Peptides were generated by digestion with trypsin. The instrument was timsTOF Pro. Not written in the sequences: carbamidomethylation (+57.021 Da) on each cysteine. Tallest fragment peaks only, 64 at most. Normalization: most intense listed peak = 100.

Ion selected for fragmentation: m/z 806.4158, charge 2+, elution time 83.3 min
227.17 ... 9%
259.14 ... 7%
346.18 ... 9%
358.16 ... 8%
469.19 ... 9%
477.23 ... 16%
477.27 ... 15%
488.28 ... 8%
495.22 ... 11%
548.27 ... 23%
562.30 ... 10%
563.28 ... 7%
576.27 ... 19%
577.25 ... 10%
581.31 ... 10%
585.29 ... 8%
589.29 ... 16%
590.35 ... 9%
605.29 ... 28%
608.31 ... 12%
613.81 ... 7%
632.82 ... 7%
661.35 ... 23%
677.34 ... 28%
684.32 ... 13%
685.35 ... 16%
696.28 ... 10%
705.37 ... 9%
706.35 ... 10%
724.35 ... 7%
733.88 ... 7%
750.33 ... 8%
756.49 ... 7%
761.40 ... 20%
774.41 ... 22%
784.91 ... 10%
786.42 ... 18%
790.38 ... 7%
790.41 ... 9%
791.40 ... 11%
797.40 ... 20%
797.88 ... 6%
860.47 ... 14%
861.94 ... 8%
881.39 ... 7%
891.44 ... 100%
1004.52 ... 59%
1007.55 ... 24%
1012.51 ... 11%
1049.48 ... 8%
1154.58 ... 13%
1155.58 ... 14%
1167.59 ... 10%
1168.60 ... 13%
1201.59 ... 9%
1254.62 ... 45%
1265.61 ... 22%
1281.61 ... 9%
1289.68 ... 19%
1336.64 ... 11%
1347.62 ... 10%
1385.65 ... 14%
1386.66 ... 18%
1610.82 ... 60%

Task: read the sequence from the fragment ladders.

Charge 2+ and m/z 806.4158 put the neutral mass of the precursor at 1610.817 Da.

y ions in order from the C-terminus, measured from water plus a proton (19.018):
y 477.23: +458.21 = an open gap
y 548.27: +71.04 = A
y 661.35: +113.08 = L/I
y 790.38: +129.03 = E
y 891.44: +101.06 = T
y 1004.52: +113.08 = L/I
y 1167.59: +163.07 = Y
y 1254.62: +87.03 = S
y 1385.65: +131.03 = M
From the last y ion to the intact peptide (MH+): 226.17 = maybe L/I + L/I

b ions, from the N-terminus, starting at a proton (1.007):
b2 227.17: +226.16 = maybe L/I + L/I
b 608.31: +381.14 = an open gap

These steps get as far as [226.16 Da]MSYLTELA[458.21 Da], leaving the gaps open. L is written for L/I.

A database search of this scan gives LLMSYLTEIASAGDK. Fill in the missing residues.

The gap of 226.16 is LL, calculated 226.168.
The gap of 458.21 is SAGDK, calculated 458.213.
Calculated mass 1610.823 Da; observed 1610.817 Da.

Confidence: almost certain
Fragment ions: y5 477.23, y6 548.27, y7 661.35, y8 790.38, y9 891.44, y10 1004.52, y11 1167.59, y12 1254.62, y13 1385.65, b2 227.17, b5 608.31, y13-H2O++ 684.32, internal LMSY 495.22, y11 isotope 1168.60, y13 isotope 1386.66